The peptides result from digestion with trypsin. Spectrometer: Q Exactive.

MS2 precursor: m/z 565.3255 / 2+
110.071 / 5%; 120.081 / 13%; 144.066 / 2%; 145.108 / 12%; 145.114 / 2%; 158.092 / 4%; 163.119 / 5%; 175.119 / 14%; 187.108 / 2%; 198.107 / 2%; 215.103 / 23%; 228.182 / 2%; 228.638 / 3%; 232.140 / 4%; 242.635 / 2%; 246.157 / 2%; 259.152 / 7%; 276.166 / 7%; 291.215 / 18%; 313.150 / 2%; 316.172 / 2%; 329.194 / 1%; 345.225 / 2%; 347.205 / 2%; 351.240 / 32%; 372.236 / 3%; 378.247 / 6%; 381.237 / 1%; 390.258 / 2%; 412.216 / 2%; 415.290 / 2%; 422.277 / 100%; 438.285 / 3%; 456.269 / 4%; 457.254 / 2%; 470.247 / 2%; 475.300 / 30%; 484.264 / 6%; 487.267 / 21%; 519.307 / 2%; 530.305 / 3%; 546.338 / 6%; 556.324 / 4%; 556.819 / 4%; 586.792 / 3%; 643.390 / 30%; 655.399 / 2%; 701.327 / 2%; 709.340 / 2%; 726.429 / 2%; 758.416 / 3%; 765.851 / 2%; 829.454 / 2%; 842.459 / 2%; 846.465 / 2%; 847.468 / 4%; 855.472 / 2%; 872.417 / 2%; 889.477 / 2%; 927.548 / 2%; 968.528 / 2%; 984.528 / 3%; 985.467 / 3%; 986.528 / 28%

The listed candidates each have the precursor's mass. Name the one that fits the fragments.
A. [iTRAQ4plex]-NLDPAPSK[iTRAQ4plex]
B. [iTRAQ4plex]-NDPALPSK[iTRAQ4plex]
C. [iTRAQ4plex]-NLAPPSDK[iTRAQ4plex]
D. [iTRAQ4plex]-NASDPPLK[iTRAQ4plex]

Candidate A: [iTRAQ4plex]-NLDPAPSK[iTRAQ4plex]. Compare the matched b and y ions: 9 for A, 4 for B, 4 for C and 2 for D.

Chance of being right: 0.99
What each peak is:
145.108	tag ion
259.152	b1
291.215	y1
372.236	b2
378.247	y2
475.300	y3
487.267	b3
546.338	y4
556.324	precursor-H2O^2
556.819	precursor-NH3^2
643.390	y5
758.416	y6